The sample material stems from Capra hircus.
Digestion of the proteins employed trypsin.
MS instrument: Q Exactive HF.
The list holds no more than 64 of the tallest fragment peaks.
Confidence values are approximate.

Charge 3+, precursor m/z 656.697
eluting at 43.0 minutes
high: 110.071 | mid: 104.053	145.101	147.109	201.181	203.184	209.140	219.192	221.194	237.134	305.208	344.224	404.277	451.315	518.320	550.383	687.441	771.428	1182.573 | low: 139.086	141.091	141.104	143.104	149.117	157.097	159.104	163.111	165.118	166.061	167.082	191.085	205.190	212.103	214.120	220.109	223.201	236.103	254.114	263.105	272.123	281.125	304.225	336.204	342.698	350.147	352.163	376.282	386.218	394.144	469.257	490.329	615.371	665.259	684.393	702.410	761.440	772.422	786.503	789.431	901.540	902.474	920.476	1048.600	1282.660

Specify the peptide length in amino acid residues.
12 residues in total.

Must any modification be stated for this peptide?
Yes. Mods: an iTRAQ 8-plex tag on the N-terminus and an iTRAQ 8-plex tag on K12.

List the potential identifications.
[iTRAQ8plex]-VNPSSMFDVHVK[iTRAQ8plex]
P(correct): 99%

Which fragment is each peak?
| m/z | ion |
|---|---|
| 110.07 | immonium H |
| 451.32 | y1 |
| 518.32 | b2 |
| 404.28 | b1 |
| 550.38 | y2 |
| 209.14 | internal VH-28 |
| 237.13 | internal VH |
| 1182.57 | b8 |
| 344.22 | y3^2 |
| 687.44 | y3 |
| 305.21 | whole tag |
| 104.05 | immonium M |
| 771.43 | b5-18 |
| 789.43 | b5 |
| 376.28 | a1 |
| 665.26 | internal PSSMFD |
| 920.48 | b6 |
| 490.33 | a2 |
| 702.41 | b4 |
| 272.12 | internal PSS |
| 786.50 | y4 |
| 212.10 | internal NP |
| 761.44 | a5 |
| 336.20 | internal VHV |
| 1048.60 | y6 |
| 684.39 | b4-18 |
| 902.47 | b6-18 |
| 901.54 | y5 |
| 615.37 | b3 |

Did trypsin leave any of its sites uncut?
None.